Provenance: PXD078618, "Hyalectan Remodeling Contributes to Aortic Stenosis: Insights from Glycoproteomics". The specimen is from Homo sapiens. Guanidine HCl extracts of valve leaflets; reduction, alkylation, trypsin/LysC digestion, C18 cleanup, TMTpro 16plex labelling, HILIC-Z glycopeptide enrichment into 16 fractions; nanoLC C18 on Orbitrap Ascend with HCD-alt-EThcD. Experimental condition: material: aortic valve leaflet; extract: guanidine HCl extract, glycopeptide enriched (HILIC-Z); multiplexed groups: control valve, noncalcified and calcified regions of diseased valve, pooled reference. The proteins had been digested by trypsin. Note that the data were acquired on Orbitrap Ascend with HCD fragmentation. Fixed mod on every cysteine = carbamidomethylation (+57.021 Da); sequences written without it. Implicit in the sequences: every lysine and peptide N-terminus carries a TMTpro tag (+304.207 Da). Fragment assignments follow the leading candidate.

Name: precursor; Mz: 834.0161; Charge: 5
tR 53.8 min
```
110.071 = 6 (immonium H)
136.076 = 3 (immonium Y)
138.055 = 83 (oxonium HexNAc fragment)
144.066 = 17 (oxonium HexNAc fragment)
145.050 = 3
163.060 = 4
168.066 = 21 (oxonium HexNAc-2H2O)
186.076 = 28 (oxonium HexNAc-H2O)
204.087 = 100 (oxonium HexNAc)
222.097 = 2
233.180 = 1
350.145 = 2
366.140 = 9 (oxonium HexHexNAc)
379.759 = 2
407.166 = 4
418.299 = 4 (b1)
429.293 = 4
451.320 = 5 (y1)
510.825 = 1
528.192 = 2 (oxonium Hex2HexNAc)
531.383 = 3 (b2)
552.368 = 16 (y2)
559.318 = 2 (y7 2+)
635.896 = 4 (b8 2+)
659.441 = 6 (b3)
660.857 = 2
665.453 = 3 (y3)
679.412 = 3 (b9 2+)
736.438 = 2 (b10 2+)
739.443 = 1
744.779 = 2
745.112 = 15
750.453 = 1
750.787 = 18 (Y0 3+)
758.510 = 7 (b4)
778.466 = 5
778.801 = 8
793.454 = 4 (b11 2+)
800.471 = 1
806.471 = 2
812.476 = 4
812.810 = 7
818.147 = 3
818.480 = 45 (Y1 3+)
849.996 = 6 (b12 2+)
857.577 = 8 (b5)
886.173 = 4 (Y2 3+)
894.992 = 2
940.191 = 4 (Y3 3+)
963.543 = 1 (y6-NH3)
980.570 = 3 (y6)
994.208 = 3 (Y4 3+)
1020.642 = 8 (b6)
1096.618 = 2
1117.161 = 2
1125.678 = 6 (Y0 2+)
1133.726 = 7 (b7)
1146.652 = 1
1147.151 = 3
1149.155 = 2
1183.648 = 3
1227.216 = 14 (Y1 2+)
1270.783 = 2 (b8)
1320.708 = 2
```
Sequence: LLQVVYLHSNNITK plus an N-glycan near 1915 Da; its composition is open, taking the precursor as the M+1 isotope peak (strong, 90%)
Observed mass: 4165.044 Da